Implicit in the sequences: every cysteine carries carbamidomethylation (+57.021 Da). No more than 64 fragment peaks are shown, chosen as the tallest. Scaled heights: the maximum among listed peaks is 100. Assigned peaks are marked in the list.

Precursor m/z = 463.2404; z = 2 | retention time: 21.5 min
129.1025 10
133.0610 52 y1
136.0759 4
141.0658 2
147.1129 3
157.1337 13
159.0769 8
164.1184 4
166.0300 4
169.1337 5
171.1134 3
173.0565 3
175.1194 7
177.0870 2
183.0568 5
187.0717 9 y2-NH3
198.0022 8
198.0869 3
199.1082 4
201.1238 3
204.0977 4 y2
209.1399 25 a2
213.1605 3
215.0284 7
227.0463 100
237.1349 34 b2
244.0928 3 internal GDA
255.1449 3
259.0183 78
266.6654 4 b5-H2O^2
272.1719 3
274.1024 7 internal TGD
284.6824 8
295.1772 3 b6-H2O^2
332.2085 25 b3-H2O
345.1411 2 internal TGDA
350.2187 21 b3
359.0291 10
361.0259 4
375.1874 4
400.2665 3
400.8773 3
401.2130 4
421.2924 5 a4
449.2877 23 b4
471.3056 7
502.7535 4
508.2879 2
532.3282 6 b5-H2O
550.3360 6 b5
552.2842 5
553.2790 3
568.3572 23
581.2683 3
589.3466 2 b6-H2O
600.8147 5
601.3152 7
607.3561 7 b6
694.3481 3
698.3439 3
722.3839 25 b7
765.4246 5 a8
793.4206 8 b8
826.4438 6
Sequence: HVLVTGDAN (near certain, 99%)
Modified residues: none; Elemental formula: C39H64N12O14; Error: -0.3 ppm; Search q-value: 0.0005; Taxon: Homo sapiens; Residues whose order the peaks leave open: H1-V2

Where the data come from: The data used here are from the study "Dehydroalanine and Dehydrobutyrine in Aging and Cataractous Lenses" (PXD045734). The sample was taken from Homo sapiens. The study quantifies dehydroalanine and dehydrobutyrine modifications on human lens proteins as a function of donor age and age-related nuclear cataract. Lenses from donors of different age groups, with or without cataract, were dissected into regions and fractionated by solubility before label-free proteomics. Experimental condition: material: lens fiber cells; extract: urea-insoluble fraction. Enzyme: trypsin. Fragmentation by HCD; spectra measured on Q Exactive.